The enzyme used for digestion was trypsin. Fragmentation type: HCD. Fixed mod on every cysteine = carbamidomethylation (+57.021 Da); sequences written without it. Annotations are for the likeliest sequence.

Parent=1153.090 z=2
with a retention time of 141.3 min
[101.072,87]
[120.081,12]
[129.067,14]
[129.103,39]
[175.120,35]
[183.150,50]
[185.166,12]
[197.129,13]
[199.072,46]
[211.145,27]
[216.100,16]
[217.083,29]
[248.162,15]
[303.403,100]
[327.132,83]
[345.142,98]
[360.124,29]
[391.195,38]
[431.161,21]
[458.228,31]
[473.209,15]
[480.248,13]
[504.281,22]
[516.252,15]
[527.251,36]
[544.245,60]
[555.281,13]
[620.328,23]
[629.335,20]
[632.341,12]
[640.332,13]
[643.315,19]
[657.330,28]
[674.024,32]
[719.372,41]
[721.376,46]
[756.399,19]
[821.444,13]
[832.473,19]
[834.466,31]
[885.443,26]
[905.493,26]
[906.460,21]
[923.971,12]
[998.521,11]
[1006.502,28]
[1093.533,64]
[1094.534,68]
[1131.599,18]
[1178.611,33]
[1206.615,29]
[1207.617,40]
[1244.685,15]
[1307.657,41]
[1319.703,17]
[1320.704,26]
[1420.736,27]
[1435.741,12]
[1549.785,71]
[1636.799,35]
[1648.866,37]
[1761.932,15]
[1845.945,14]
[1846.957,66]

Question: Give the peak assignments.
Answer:
- y(2)+ +TK, 248.162
- y(6)+, 620.328
- y(7)+ +T, 721.376
- y(8)+ +L, 834.466
- y(9)+ +A, 905.493
- y(11)+ +CI, 1178.611
- y(12)+ +E, 1307.657
- y(13)+ +I, 1420.736
- y(14)+ +E, 1549.785
- y(15)+ +V, 1648.866
- y(16)+ +L, 1761.932
- b(2)+ +LP, 211.145
- b(4)+ +M[Oxidation]D, 473.209
- b(5)+ +A, 544.245
- b(6)+ +L, 657.330
- b(7)+ +V, 756.399
- b(8)+ +E, 885.443
- b(9)+ +I, 998.521
- y(1)-H2O+, 129.103
- b(5)-CH4SO+, 480.248
- b(8)-CH4SO+, 821.444
- a(2)+, 183.150
- a(5)+, 516.252
- a(6)+, 629.335
- internal-PM[Oxidation]D, 360.124
- internal-PM[Oxidation]DA, 431.161
- internal-PM[Oxidation]DALV, 643.315

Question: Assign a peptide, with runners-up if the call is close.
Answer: LPM[Oxidation]DALVEIECIALTGSVETK
Certainty: 99%

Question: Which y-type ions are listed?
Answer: y2, y6, y7, y8, y9, y11, y12, y13, y14, y15 and y16.

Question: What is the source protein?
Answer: RutC family protein UK114 (UK114, Q9V3W0), residues 115 to 135.

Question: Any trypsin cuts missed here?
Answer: None were missed.

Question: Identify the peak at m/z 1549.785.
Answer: The m/z 1549.785 peak is y(14)+, meaning the last 14 residues (EIECIALTGSVETK), charge 1+.